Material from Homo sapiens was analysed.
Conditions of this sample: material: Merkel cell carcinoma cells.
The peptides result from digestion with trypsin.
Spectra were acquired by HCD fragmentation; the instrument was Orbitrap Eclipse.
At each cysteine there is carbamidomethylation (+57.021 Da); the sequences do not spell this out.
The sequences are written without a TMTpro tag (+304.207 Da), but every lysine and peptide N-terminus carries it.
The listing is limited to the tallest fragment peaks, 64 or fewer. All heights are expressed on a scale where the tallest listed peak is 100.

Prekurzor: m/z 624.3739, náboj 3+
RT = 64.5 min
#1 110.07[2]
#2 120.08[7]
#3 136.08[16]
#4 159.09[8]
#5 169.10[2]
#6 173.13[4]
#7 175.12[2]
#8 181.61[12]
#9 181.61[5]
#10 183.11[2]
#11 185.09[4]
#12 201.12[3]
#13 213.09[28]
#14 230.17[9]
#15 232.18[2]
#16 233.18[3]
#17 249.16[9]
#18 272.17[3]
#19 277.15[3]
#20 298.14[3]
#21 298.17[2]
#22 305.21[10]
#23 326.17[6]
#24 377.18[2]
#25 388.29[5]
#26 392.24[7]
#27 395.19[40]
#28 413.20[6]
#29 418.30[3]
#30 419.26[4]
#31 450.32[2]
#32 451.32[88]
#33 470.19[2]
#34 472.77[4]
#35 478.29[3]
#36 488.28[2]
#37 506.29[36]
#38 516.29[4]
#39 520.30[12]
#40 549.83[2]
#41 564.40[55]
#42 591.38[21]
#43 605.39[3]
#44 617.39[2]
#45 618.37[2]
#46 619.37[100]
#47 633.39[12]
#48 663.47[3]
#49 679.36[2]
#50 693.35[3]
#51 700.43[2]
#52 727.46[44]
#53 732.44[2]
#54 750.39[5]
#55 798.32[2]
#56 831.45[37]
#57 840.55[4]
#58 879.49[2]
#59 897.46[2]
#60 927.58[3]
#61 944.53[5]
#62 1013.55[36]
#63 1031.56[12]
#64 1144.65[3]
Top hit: SNIPDLSIYLK
Certainty: 99%
Not ruled out: n/a
Share of listed intensity explained: 75%
Backbone bonds with an ion: 9 of 10
Protein match: E3 ubiquitin-protein ligase CBL-B (CBLB, Q13191)
Residues: 755-765
Organism: Homo sapiens
Neutral mass: 1870.100 Da
Interpreted peaks: imm Y at 136.08, int(LS-CO) at 173.13, int(LS-H2O) at 183.11, int(PD-CO) at 185.09, int(LS) at 201.12, int(PD) at 213.09, int(IY-CO) at 249.16, int(IY) at 277.15, intact tag at 305.21, int(IPD) at 326.17, b1 at 392.24, int(PDLS) at 413.20, y1 at 451.32, a2 at 478.29, b2-H2O at 488.28, b2 at 506.29, y2 at 564.40, a3 at 591.38, precursor-H2O+++ at 618.37, b3 at 619.37, y3 at 727.46, b5 at 831.45, y4 at 840.55, y5 at 927.58, b6 at 944.53, b7-H2O at 1013.55, b7 at 1031.56, b8 at 1144.65